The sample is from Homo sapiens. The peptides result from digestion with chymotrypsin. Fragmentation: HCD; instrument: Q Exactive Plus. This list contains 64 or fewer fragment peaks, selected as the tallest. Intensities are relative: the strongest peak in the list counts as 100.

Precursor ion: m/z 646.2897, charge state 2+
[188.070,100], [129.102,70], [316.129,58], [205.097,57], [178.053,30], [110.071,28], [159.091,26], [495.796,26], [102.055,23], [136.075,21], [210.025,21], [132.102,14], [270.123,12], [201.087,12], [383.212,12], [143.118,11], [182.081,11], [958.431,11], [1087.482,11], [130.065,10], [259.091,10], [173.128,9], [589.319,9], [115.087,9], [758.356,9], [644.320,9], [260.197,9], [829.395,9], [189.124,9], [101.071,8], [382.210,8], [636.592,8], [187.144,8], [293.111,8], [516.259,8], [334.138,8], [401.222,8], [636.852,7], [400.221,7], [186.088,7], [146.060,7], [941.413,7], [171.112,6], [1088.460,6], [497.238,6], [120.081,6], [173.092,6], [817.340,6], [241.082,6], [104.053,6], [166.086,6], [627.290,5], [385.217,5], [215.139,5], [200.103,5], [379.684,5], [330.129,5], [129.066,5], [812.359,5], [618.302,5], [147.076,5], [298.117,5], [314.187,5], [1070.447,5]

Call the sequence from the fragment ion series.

For precursor m/z 646.2897 and charge 2+: neutral mass 1290.565 Da.

b ladder (N-terminus first), start = proton (1.007):
b(n) 385.217: +384.210 = a stretch that the mass alone does not identify
b(n) 516.259: +131.042 = M
b(n) 644.320: +128.061 = Q
b(n) 758.356: +114.036 = N
b(n) 829.395: +71.039 = A
b(n) 958.431: +129.036 = E
b(n) 1087.482: +129.051 = E
Interval from the last b ion to the full peptide (MH+ less H2O): 186.08 = W

These steps get as far as {384.210}MQNAEEW, leaving the gaps open.

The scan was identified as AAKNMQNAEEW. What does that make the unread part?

Gap 384.210 -> AAKN (384.212)
Peptide mass: 1290.566 Da (calculated).

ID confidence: 99%
Fragment matches:
101.071  imm. Q
102.055  imm. E
104.053  imm. M
115.087  a2
159.091  imm. W
205.097  y1
316.129  y2-H2O
330.129  int(AEE)
334.138  y2
379.684  b7++
385.217  b4
516.259  b5
627.290  b6-NH3
644.320  b6
758.356  b7
812.359  b8-NH3
829.395  b8
941.413  b9-NH3
958.431  b9
1070.447  b10-NH3
1087.482  b10